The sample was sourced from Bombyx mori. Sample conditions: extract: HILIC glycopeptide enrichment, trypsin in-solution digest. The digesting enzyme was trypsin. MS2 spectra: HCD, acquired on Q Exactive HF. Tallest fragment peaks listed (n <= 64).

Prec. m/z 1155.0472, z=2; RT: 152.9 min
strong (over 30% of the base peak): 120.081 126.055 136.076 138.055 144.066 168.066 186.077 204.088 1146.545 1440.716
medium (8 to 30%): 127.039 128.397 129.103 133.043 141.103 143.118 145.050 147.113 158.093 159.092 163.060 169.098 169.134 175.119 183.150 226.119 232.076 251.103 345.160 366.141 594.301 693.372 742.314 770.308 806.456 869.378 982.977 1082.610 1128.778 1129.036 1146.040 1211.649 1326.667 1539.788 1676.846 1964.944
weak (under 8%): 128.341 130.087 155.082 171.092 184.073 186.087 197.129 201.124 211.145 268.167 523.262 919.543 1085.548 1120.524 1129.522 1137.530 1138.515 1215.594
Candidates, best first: {"C[+57.0215]AIC[+57.0215]QHVNDEYLLVANSFR": "99%"}
Modifications: carbamidomethylation on C1 and carbamidomethylation on C4
Calculated monoisotopic mass: 2308.0729 Da
Error: +3.0 ppm
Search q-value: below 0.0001
Stretches of unproven order: C1-A2, C4-Q5, N16-F18
Peak assignments:
120.08 imm. F
133.04 a1
136.08 imm. Y
158.09 y1-NH3
175.12 y1
232.08 b2
345.16 b3
523.26 y4
594.30 y5
693.37 y6
742.31 a6
770.31 b6
806.46 y7
869.38 b7
919.54 y8
982.98 y16^2
1082.61 y9
1146.04 precursor-H2O^2
1146.55 precursor-NH3^2
1211.65 y10
1326.67 y11
1440.72 y12
1539.79 y13
1676.85 y14
1964.94 y16